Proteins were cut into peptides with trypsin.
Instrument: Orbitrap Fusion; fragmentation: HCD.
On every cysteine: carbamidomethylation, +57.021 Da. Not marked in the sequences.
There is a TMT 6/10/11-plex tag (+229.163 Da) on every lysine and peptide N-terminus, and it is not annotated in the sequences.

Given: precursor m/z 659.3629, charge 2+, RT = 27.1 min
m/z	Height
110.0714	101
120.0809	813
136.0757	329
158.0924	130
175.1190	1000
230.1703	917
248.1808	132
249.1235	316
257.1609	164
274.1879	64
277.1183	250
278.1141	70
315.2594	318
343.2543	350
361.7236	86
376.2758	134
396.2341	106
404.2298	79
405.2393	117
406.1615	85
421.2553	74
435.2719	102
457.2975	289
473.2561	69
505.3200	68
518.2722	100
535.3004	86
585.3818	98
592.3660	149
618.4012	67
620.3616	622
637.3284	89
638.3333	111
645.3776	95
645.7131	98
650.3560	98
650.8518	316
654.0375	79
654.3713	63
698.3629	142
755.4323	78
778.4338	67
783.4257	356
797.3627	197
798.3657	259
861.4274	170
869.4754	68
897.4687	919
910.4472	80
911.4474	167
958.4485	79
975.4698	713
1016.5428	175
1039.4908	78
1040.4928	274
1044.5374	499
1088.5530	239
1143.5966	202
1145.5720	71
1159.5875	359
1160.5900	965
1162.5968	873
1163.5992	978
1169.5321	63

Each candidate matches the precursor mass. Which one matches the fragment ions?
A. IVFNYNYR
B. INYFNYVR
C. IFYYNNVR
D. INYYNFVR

Result: D, INYYNFVR.

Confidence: high, 99%
Annotated peaks: 175.1190 -> y1; 897.4687 -> b5; 230.1703 -> whole tag; 120.0809 -> imm(F); 975.4698 -> y7; 620.3616 -> b3; 1044.5374 -> b6; 783.4257 -> b4; 343.2543 -> b1; 136.0757 -> imm(Y); 315.2594 -> a1; 650.8518 -> precursor-NH3++; 457.2975 -> b2; 1143.5966 -> b7; 1016.5428 -> a6; 861.4274 -> y6; 257.1609 -> y2-NH3; 592.3660 -> a3; 698.3629 -> y5; 158.0924 -> y1-NH3; 518.2722 -> y4-NH3; 650.3560 -> precursor-H2O++; 535.3004 -> y4; 958.4485 -> y7-NH3; 404.2298 -> y3-NH3; 755.4323 -> a4; 421.2553 -> y3; 278.1141 -> internal NY; 869.4754 -> a5; 274.1879 -> y2